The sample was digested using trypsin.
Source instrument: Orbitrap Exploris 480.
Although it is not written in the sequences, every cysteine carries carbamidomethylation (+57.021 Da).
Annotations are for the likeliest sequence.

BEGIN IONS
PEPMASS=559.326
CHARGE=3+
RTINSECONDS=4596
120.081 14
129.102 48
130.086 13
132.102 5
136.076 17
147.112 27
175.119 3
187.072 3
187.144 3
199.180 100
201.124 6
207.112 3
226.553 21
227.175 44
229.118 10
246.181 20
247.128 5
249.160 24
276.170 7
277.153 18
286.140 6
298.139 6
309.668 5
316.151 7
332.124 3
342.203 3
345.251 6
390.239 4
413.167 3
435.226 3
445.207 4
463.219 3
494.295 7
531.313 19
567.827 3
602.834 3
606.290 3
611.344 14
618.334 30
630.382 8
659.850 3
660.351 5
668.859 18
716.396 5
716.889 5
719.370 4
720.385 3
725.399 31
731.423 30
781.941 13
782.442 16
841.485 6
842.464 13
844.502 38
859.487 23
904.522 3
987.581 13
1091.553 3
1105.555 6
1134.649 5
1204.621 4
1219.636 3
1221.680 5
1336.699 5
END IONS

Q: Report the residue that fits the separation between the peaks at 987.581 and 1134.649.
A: With a residue mass of 147.068, phenylalanine (F) matches the gap of 147.068.

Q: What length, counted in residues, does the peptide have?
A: 15 residues long.

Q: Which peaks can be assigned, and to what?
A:
  147.11 y1 +K
  246.18 y2 +V
  345.25 y3 +V
  531.31 y5 +GE
  630.38 y6 +V
  731.42 y7 +T
  859.49 y8 +Q
  987.58 y9 +K
  494.30 y9^2
  1134.65 y10 +F
  567.83 y10^2
  1221.68 y11 +S
  611.34 y11^2
  1336.70 y12 +D
  668.86 y12^2
  725.40 y13^2 +I
  781.94 y14^2 +L
  227.18 b2 +IL
  129.10 y1-H2O
  130.09 y1-NH3
  842.46 y8-NH3
  602.83 y11-NH3^2
  659.85 y12-H2O^2
  660.35 y12-NH3^2
  716.40 y13-H2O^2
  716.89 y13-NH3^2
  199.18 a2
  187.07 internal-GE
  201.12 internal-TV
  229.12 internal-ID
  276.17 internal-FK
  286.14 internal-VGE
  298.14 internal-IDS-H2O
  316.15 internal-IDS
  342.20 internal-LID
  463.22 internal-IDSF
  120.08 immonium F
  782.44 y14^2+i

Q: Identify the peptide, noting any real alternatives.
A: ILIDSFKQTVGEVVK
Reliability: firm
Also possible: none

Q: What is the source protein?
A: Methyl-accepting chemotaxis protein (Ferpe_0367, H9UAG4), residues 347 to 361.